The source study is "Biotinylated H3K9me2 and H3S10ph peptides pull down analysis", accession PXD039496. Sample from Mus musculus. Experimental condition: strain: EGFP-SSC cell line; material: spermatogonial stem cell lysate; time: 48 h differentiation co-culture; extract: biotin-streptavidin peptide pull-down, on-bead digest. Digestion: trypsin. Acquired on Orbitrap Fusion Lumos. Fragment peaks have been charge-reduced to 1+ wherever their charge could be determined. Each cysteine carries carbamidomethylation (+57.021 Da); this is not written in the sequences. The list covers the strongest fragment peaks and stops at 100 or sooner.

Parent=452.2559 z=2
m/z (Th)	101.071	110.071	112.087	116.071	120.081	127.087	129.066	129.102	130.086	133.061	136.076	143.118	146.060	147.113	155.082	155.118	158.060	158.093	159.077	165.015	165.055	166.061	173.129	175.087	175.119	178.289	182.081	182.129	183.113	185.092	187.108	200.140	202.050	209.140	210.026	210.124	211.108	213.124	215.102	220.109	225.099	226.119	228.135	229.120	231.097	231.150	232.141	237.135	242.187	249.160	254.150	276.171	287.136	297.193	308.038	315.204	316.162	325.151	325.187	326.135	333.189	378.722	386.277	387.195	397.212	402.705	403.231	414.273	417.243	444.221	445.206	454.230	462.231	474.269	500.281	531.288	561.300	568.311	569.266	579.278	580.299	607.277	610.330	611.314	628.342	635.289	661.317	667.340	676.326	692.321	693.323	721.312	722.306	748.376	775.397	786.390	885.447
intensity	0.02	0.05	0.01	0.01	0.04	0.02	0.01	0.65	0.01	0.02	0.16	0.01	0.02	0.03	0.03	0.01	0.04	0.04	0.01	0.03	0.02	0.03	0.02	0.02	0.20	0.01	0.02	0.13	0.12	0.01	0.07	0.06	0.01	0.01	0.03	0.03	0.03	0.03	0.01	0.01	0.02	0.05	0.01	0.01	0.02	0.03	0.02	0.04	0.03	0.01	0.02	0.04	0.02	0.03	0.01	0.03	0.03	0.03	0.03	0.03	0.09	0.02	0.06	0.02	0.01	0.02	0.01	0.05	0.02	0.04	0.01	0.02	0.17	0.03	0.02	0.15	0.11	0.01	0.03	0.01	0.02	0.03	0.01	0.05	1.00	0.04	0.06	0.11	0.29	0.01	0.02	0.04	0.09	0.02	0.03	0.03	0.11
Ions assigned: {"175.12": "y1", "333.19": "y3", "531.29": "y5", "628.34": "y6", "276.17": "b2", "474.27": "b4", "158.09": "y1-NH3", "316.16": "y3-NH3", "610.33": "y6-H2O", "611.31": "y6-NH3", "454.23": "int(PTPAS)", "112.09": "imm R-NH3", "120.08": "imm F"}
Possible peptides:
- KFPTPASR | 90%
- KFPENIR | 10%
The evidence is split between these peptides.
Mods: none; Formula: C41H66N12O11; Theoretical neutral mass: 902.4974 Da; Explained intensity: 31%; Backbone bonds with an ion: 5 of 7; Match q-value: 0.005; Neutral mass: 902.497 Da; Termini: one end was not made by the enzyme